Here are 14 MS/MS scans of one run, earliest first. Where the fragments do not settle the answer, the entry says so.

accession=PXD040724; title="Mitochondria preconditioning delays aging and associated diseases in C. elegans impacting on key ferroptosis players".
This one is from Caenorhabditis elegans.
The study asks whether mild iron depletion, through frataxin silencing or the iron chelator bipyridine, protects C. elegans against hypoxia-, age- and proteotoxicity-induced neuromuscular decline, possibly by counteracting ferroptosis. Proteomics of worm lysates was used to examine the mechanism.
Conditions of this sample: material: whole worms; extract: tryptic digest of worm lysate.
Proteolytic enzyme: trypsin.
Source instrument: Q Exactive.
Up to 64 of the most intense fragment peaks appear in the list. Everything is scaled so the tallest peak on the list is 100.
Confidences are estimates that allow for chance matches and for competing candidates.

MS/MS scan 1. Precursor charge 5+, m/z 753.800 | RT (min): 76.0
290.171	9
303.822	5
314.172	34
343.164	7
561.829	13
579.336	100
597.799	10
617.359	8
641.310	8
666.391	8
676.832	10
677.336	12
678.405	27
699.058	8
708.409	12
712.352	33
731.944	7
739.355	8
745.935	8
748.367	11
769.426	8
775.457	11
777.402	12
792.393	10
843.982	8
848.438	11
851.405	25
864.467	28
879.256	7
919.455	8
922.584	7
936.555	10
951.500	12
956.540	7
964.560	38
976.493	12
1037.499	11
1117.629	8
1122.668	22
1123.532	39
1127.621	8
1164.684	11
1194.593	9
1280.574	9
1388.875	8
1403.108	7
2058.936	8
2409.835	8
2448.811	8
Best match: LEAIAGQKPALAPKPTNLGGPSASAAASAGDSGEVPAHVR at M+1
Posterior probability: 85%
Fragment assignments: 290.171 = y5++, 314.172 = b3, 343.164 = PSAS internal, 579.336 = y5, 597.799 = y12++, 641.310 = y13++, 676.832 = y14++, 677.336 = y14++ M+1, 678.405 = y6, 712.352 = y15++, 739.355 = y16-NH3++, 864.467 = y8, 951.500 = y9, 964.560 = b20++, 1194.593 = y12

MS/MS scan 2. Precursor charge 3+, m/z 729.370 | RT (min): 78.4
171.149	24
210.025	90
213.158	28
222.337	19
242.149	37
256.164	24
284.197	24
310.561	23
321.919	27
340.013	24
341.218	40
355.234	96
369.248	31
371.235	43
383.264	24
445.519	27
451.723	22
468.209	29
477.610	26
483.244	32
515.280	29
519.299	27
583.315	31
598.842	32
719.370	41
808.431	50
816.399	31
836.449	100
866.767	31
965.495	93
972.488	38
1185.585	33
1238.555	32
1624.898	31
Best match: TGLKHYTAQGYEAFQETLK at M+1
Posterior probability: 60%
Fragment assignments: 483.244 = y8++, 519.299 = b5-H2O, 816.399 = y14-NH3++, 836.449 = y7, 965.495 = y8, 1185.585 = y10

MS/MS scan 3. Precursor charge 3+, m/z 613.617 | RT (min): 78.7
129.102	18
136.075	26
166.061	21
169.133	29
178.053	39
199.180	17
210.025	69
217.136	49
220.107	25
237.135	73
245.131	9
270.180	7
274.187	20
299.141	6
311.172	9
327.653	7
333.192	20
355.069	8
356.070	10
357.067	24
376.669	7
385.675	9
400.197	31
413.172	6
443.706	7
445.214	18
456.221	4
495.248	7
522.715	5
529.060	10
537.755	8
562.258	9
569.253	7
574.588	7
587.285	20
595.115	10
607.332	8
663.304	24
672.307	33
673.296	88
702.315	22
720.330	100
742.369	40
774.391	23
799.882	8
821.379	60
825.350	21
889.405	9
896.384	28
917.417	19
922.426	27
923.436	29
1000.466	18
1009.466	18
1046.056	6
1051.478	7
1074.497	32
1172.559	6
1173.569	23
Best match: VHYN(+0.98)TGPFTTGTDNWK
Posterior probability: 90%
Fragment assignments: 129.102 = y1-H2O, 136.075 = imm Y, 237.135 = b2, 333.192 = y2, 376.669 = b7-H2O++, 385.675 = b7++, 400.197 = b3, 562.258 = y4, 663.304 = y5, 673.296 = b6, 702.315 = y6-H2O, 720.330 = y6, 821.379 = y7, 917.417 = b8, 922.426 = y8, 923.436 = y8 M+1, 1051.478 = y9-H2O

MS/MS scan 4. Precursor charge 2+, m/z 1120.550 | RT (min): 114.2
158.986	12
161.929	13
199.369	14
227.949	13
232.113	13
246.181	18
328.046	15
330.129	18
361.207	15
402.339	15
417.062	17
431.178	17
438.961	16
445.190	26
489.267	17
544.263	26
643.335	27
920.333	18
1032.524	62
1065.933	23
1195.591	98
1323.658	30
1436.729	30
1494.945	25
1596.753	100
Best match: LTDDVVC(+57.02)LQYSTNQLQDVK at M+1
Posterior probability: 99%
Fragment assignments: 246.181 = y2, 330.129 = DDV internal, 361.207 = y3, 431.178 = TDDV internal, 445.190 = b4, 489.267 = y4, 544.263 = b5, 643.335 = b6, 1032.524 = y9, 1195.591 = y10, 1323.658 = y11, 1436.729 = y12, 1596.753 = y13

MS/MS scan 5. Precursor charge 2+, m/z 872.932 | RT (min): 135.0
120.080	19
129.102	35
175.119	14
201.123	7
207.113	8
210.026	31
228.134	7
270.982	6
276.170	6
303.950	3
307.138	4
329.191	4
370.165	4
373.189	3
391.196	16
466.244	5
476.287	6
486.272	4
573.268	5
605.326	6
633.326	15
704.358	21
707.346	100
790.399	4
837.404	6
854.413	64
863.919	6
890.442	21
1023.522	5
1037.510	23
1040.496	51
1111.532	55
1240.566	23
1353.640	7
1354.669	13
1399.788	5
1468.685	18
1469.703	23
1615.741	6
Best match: KFDLEAWFPGSGAYR at M+1
Posterior probability: 99%
Fragment assignments: 120.080 = imm F, 175.119 = y1, 276.170 = b2, 373.189 = b3-H2O, 391.196 = b3, 466.244 = y4, 486.272 = b4-H2O, 605.326 = a5, 633.326 = b5, 704.358 = b6, 707.346 = y7, 854.413 = y8, 863.919 = precursor-NH3++, 890.442 = b7, 1037.510 = b8, 1040.496 = y9, 1111.532 = y10, 1240.566 = y11, 1353.640 = y12, 1468.685 = y13, 1615.741 = y14

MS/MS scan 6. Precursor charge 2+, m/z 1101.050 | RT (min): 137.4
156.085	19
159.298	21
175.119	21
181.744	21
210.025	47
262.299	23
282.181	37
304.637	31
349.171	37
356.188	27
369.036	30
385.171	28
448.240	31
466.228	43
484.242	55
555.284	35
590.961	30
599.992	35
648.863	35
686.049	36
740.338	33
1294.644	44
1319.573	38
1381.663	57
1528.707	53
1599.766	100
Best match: SDVSLVAFSGNGVNIYEVSDK at M+1
Posterior probability: 90%
Fragment assignments: 349.171 = y3, 448.240 = y4, 484.242 = b5-H2O, 740.338 = y6, 1294.644 = y12, 1381.663 = y13, 1528.707 = y14, 1599.766 = y15

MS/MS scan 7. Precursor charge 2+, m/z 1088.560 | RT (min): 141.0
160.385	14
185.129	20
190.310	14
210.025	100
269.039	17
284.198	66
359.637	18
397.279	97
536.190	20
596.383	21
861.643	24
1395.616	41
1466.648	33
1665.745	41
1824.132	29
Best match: ALVLIGAAANDQELQENMFK at M+1
Posterior probability: 90%
Fragment assignments: 185.129 = b2, 284.198 = b3, 397.279 = b4, 1395.616 = y11, 1466.648 = y12, 1665.745 = y15

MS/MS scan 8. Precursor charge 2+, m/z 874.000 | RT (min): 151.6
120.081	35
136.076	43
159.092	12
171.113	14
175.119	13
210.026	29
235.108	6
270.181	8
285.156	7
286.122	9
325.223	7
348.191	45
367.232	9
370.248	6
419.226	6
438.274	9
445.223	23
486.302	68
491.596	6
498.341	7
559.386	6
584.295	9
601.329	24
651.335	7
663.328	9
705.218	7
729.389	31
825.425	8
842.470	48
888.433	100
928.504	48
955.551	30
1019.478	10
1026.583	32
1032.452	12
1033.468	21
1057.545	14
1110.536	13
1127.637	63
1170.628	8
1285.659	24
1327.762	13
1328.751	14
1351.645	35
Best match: IAYASITAILQDPITR at M+1
Posterior probability: 99%
Fragment assignments: 136.076 = imm Y, 175.119 = y1, 235.108 = AY internal, 348.191 = b3, 419.226 = b4, 486.302 = y4, 584.295 = y5-NH3, 601.329 = y5, 729.389 = y6, 842.470 = y7, 955.551 = y8, 1026.583 = y9, 1127.637 = y10, 1327.762 = y12

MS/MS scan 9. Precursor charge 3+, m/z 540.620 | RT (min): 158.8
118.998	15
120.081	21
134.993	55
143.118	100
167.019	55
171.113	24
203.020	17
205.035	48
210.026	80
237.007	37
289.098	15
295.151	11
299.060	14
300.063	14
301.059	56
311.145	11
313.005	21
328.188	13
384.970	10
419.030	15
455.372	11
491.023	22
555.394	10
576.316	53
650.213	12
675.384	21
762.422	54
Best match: GLLDVAC(+57.02)QSVANMIK at M+1
Posterior probability: 90%
Fragment assignments: 143.118 = a2, 171.113 = b2, 328.188 = LDV internal, 576.316 = y5, 675.384 = y6, 762.422 = y7

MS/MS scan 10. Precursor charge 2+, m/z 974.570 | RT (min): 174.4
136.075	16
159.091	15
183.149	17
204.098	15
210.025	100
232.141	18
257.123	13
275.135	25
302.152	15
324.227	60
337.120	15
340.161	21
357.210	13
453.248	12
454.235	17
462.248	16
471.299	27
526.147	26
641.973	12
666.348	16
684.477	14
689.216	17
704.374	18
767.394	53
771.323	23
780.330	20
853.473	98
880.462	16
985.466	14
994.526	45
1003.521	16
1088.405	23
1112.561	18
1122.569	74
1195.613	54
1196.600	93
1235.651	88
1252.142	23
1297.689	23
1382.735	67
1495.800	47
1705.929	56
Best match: KIPLLFLQNITGFMVGR at M+1
Posterior probability: 99%
Fragment assignments: 232.141 = y2, 324.227 = IPL internal, 462.248 = y4, 471.299 = PLLF internal, 666.348 = y6, 767.394 = y7, 853.473 = y15++, 880.462 = y8, 994.526 = y9, 1122.569 = y10, 1235.651 = y11, 1382.735 = y12, 1495.800 = y13, 1705.929 = y15

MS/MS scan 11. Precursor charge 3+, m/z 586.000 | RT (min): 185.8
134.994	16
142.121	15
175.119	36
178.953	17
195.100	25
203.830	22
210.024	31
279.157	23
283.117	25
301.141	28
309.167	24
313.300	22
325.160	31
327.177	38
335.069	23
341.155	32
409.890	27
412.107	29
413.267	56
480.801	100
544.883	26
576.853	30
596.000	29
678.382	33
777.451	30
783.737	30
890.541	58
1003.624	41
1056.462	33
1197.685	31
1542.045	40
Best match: ITNEFFLLVKDFLR at M+1
Posterior probability: 85%
Other possibilities: ITN(+0.98)EFFLLVKDFLR 5%
Fragment assignments (best match): 175.119 = y1, 678.382 = y5, 777.451 = y6, 890.541 = y7, 1003.624 = y8

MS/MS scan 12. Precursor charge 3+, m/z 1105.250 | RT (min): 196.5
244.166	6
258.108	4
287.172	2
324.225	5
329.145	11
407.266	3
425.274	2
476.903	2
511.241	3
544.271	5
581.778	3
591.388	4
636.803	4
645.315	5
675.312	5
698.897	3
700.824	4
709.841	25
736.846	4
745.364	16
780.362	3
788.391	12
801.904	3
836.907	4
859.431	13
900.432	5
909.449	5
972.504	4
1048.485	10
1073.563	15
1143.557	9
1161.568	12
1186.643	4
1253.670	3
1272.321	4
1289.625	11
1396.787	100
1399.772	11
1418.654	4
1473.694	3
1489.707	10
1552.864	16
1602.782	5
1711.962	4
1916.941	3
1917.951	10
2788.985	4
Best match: AFITHGGYNSLQEAISAGVPLITIALMGDQPK at M+1
Posterior probability: 99%
Fragment assignments: 244.166 = y2, 258.108 = QE internal, 324.225 = PLI internal, 329.145 = QEA internal, 425.274 = PLIT internal, 544.271 = y5, 636.803 = b12-NH3++, 645.315 = b12++, 675.312 = y6, 698.897 = y13++, 700.824 = b13-H2O++, 709.841 = b13++, 736.846 = b14-NH3++, 745.364 = b14++, 788.391 = y7, 801.904 = b15++, 836.907 = b16-NH3++, 859.431 = y8, 900.432 = b18-H2O++, 909.449 = b18++, 972.504 = y9, 1048.485 = b10, 1073.563 = y10, 1143.557 = b11-H2O, 1161.568 = b11, 1186.643 = y11, 1289.625 = b12, 1396.787 = y13, 1418.654 = b13, 1489.707 = b14, 1552.864 = y15, 1602.782 = b15, 1916.941 = b19, 1917.951 = b19 M+1

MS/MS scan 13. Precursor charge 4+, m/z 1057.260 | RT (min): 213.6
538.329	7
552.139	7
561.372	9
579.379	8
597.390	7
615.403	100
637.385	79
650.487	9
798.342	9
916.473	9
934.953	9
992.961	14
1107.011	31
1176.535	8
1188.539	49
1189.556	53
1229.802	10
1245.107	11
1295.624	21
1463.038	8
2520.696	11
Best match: TDTRLDTLLSQDFETIYVEFSNNIERPLC(+57.02)EYDTAR at M+1
Posterior probability: 55%
Fragment assignments: 916.473 = b8, 992.961 = y16++, 1107.011 = y18++, 1188.539 = y19++, 1245.107 = y20++, 1295.624 = y21++

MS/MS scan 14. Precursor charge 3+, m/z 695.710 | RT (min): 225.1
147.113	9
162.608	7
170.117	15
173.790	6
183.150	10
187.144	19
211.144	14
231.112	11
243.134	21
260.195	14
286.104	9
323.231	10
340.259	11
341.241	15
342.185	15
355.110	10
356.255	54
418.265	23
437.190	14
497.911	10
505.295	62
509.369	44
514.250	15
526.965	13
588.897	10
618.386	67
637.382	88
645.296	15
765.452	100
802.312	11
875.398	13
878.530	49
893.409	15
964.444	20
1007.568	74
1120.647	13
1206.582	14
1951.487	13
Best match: TSDPLMFTALELFISGTLK at M+1
Posterior probability: 99%
Fragment assignments: 147.113 = y1, 183.150 = PL-CO internal, 211.144 = PL internal, 243.134 = LE internal, 260.195 = y2, 286.104 = b3-H2O, 342.185 = PLM internal, 418.265 = y4, 505.295 = y5, 514.250 = b5, 618.386 = y6, 645.296 = b6, 765.452 = y7, 875.398 = b8-H2O, 878.530 = y8, 893.409 = b8, 964.444 = b9, 1007.568 = y9, 1120.647 = y10, 1206.582 = b11